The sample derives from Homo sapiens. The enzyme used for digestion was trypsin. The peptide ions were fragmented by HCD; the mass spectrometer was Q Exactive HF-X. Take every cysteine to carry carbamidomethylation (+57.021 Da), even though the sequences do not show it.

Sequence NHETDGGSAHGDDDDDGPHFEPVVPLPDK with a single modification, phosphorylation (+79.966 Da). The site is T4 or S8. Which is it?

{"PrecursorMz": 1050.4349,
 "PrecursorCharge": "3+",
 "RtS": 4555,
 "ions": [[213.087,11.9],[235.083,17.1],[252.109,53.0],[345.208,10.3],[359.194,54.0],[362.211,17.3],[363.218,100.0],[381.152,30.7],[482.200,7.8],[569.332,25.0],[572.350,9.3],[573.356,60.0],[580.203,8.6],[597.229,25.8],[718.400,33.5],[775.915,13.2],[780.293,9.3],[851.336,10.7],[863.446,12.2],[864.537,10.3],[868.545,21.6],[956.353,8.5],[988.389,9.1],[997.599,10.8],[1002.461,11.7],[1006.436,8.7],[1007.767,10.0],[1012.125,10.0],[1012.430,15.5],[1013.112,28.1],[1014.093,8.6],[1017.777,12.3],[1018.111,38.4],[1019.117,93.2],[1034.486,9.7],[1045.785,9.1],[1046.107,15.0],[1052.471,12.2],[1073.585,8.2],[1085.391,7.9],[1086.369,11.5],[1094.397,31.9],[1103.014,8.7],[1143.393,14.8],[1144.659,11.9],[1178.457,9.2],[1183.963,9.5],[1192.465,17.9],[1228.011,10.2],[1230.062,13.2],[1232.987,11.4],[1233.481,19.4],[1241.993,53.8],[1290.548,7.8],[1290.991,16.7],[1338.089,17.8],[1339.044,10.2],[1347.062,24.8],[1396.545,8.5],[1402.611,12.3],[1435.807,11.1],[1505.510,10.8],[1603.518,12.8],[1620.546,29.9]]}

Putting the modification on S8 matches b4 at 482.200 and b5 at 597.229; putting it on T4 does not. Site = S8; peptide = NHETDGGS[Phospho]AHGDDDDDGPHFEPVVPLPDK.

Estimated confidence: firm
Annotated peaks: 359.19 y3, 1241.99 b24-H3PO4++, 252.11 b2, 1018.11 p-H3PO4+++ isotope, 1094.40 b21-H3PO4++, 381.15 b3, 1620.55 b16-H3PO4, 597.23 b5, 569.33 y5, 1347.06 b26-H3PO4++, 1192.47 b23-H3PO4++, 235.08 b2-NH3, 1290.99 b24++, 1143.39 b11, 1603.52 b15, 1017.78 p-H3PO4+++, 1086.37 b10, 1505.51 b15-H3PO4, 851.34 b9-H3PO4, 780.29 b8-H3PO4, 988.39 b10-H3PO4, 580.20 b5-NH3, 956.35 b19-H3PO4++, 482.20 b4